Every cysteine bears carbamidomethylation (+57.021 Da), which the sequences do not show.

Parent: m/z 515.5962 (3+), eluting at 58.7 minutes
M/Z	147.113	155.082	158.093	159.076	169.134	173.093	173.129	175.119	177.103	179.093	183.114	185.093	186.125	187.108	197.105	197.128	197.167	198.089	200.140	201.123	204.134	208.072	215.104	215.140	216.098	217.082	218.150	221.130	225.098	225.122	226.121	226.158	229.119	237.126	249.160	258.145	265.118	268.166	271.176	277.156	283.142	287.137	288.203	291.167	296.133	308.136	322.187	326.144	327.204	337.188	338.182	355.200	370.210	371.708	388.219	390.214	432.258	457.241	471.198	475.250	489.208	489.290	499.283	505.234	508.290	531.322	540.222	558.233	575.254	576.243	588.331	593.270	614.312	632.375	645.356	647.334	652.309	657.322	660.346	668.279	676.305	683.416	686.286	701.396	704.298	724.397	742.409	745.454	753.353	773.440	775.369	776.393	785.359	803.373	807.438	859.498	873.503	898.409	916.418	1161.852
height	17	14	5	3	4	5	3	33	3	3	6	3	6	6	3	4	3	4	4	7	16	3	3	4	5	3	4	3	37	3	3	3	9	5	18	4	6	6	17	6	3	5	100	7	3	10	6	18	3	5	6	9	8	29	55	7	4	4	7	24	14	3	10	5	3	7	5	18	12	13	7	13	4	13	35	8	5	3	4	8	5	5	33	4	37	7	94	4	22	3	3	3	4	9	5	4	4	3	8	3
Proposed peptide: SHTYSQVPGLSPSGK (high, 99%)
Modifications: none | Calculated mass: 1543.7631 Da | Mass error: +2.4 ppm | Protein match: Hydroxyacid-oxoacid transhydrogenase, mitochondrial (Adhfe1, Q4QQW3) | Taxon: Rattus norvegicus | Measured neutral mass: 1543.767 Da | Cleavage: one end was not made by the enzyme | Stretches of unproven order: S1-H2
Fragment annotation:
742.409	y8+
388.219	y4+
225.098	b2+
704.298	b6+
645.356	y7+
686.286	b6-H2O+
371.708	y8++
475.250	y5+
558.233	b5-H2O+
326.144	b3+
147.113	y1+
204.134	y2+
155.082	internal PG
489.208	b4+
576.243	b5+
308.136	b3-H2O+
803.373	b7+
355.200	internal PGLS
370.210	y4-H2O+
291.167	y3+
471.198	b4-H2O+
588.331	y6+
724.397	y8-H2O+
201.123	internal LS
186.125	y2-H2O+
183.114	internal LS-H2O
265.118	internal TY
268.166	internal PGL
187.108	y2-NH3+
216.098	internal SQ
676.305	a6+
237.126	internal TY-CO
258.145	internal GLS
785.359	b7-H2O+
457.241	y5-H2O+
197.128	internal VP
198.089	internal SQ-H2O
169.134	internal VP-CO
775.369	a7+
173.129	internal LS-CO
197.105	a2+
185.093	internal SP

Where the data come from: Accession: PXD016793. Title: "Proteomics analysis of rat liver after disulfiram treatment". Sample origin: Rattus norvegicus. Sample conditions: strain: Sprague-Dawley; material: liver; treatment: none (standard diet alone); dose: 0 mg/kg body weight; medium: standard diet; time: 12 weeks. Proteins were digested with trypsin. Mass spectrometer: Q Exactive. Fragmentation method: HCD.